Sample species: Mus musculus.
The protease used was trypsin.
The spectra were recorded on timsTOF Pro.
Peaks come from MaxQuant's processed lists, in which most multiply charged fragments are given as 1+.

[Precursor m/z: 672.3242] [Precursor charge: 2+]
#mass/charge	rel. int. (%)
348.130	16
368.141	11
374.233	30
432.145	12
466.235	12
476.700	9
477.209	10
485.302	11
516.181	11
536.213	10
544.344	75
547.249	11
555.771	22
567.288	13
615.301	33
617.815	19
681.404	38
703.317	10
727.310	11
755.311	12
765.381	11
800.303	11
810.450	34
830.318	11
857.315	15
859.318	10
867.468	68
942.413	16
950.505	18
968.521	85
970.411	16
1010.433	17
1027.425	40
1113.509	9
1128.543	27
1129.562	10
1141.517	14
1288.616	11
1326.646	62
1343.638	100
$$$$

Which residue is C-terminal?
K (lysine).

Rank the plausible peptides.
{"GGTC[+57.0215]TGEHGIGLGK": 0.99}

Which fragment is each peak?
y4 374.23, b10-H2O++ 476.70, b6-H2O 516.18, y6 544.34, y11-H2O++ 555.77, y12++ 615.30, y7 681.40, b8 800.30, y8 810.45, b9 857.32, y9 867.47, a10 942.41, y10-H2O 950.51, y10 968.52, b10 970.41, b11 1027.43, y11 1128.54, precursor 1343.64

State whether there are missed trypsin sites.
No, none.